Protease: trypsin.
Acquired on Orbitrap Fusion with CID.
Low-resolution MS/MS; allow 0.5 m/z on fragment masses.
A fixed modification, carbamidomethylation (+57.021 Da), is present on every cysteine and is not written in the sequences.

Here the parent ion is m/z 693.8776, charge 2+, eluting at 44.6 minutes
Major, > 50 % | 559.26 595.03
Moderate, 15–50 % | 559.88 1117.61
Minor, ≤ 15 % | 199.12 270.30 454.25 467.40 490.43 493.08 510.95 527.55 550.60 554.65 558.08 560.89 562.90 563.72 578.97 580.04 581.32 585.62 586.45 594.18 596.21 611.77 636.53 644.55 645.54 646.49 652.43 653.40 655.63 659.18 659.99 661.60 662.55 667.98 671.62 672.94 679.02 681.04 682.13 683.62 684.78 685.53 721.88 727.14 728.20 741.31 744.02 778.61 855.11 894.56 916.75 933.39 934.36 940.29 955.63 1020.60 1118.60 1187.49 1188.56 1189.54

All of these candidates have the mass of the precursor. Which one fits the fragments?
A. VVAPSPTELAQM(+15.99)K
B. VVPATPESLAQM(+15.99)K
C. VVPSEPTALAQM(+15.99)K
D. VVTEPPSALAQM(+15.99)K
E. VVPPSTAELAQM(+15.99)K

VVAPSPTELAQM(+15.99)K, labeled A. Series b and y, matched ions: 15 for A, 8 for B, 7 for C, 6 for D and 9 for E.

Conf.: firm, 99%
Peaks accounted for: b3 270.30 | y8²⁺ 467.40 | y10²⁺ 559.26 | y11²⁺ 595.03 | y12²⁺ 644.55 | b7 652.43 | b9 894.56 | y8 933.39 | y8 13C 934.36 | y9 1020.60 | y10 1117.61 | y10 13C 1118.60 | y11 1188.56 | y11 13C 1189.54